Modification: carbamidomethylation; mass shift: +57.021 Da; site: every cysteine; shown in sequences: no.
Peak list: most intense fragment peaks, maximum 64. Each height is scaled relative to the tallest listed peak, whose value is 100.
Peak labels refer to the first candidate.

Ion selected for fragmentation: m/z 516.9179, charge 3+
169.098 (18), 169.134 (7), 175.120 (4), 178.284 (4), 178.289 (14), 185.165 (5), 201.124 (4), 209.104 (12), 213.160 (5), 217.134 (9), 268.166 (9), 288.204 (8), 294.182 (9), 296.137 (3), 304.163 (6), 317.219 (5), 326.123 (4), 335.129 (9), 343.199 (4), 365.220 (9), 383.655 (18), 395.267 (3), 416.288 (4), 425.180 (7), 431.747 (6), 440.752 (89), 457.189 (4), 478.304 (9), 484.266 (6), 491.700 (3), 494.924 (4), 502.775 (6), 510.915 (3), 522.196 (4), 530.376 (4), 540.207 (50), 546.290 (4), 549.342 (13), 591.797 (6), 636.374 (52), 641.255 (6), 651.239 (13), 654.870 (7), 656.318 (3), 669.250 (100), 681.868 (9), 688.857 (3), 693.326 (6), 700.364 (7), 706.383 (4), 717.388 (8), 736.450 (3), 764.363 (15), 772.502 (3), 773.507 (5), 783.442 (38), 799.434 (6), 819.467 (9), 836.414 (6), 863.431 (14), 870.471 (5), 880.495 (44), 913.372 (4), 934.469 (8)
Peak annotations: no assignments
Candidates, best first: not identified

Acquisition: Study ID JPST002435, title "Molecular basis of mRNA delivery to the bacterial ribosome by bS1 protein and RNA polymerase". The sample was prepared from Escherichia coli. Protease for the digest: trypsin. Instrument: Orbitrap Fusion Lumos; fragmentation: HCD.